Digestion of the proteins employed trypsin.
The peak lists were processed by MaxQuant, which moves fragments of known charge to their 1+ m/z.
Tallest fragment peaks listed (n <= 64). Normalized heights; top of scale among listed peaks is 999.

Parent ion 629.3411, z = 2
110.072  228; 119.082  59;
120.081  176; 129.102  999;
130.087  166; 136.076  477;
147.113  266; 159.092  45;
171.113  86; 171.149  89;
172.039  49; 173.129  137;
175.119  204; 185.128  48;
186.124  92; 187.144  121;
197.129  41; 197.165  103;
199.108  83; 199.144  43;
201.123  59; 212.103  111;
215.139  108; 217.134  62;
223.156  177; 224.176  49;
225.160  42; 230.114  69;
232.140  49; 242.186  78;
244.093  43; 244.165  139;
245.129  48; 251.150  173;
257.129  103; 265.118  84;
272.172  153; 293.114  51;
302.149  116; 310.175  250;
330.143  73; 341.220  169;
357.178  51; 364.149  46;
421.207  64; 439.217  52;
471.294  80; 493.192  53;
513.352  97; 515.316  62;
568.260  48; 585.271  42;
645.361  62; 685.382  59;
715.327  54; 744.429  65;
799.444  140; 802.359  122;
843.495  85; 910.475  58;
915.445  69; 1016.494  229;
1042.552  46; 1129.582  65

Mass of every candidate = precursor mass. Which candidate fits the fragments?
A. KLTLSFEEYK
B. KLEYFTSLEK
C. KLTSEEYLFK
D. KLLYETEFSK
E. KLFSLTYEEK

Which one? A, KLTLSFEEYK. The b and y ions that match come to 10 for A, 4 for B, 5 for C, 4 for D and 5 for E.

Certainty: 99%
Matched peaks:
y1-H2O	129.102
Y immonium	136.076
y1	147.113
y2	310.175
y8	1016.494
F immonium	120.081
y1-NH3	130.087
y6	802.359
b2	242.186
y7	915.445
y9	1129.582
y3-H2O	421.207
y5	715.327
internal SFEE	493.192
y3	439.217
b2-H2O	224.176
y4	568.260
internal SFE	364.149
b2-NH3	225.160